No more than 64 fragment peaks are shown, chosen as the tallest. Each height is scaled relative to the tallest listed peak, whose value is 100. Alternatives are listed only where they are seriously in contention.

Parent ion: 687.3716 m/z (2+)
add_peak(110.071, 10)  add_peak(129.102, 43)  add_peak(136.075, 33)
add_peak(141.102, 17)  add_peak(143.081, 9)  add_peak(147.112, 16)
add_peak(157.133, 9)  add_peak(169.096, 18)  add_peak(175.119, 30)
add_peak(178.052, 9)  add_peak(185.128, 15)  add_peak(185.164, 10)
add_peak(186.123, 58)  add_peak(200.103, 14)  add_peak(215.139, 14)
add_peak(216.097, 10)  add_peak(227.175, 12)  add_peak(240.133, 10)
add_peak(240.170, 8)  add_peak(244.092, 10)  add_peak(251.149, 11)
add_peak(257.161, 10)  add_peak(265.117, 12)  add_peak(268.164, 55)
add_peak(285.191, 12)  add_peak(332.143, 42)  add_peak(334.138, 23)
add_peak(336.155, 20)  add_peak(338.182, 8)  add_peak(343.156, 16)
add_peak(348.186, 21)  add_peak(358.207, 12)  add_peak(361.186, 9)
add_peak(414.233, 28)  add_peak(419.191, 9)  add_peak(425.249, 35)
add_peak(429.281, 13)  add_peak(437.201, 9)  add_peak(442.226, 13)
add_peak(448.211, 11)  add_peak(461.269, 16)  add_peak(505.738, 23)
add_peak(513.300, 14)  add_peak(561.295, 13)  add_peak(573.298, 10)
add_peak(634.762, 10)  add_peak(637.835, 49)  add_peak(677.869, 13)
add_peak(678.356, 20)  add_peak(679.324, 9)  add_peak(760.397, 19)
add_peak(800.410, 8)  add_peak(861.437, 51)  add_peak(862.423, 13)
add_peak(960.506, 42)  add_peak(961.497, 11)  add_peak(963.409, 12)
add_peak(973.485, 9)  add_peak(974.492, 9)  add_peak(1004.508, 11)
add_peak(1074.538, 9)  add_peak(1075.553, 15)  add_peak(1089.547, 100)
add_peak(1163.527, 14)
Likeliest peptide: VK(cam)EVTAQLSGER
Match confidence: 70%
Other possibilities: none of these 30%
Precursor neutral mass: 1372.729 Da
Matched peaks:
| m/z | ion |
|---|---|
| 175.119 | y_1 +R |
| 448.211 | y_4 +SGE |
| 561.295 | y_5 +L |
| 760.397 | y_7 +AQ |
| 861.437 | y_8 +T |
| 960.506 | y_9 +V |
| 1089.547 | y_10 +E |
| 637.835 | y_11^2+ +K(cam) |
| 285.191 | b_2 +VK(cam) |
| 414.233 | b_3 +E |
| 513.300 | b_4 +V |
| 268.164 | b_2-17 |

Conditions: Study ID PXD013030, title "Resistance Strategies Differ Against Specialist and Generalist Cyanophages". Sample details: organism: Synechococcus; treatment: cyanophage infection. The sample was digested using trypsin. Instrument used: Q Exactive. Fragmentation used: HCD.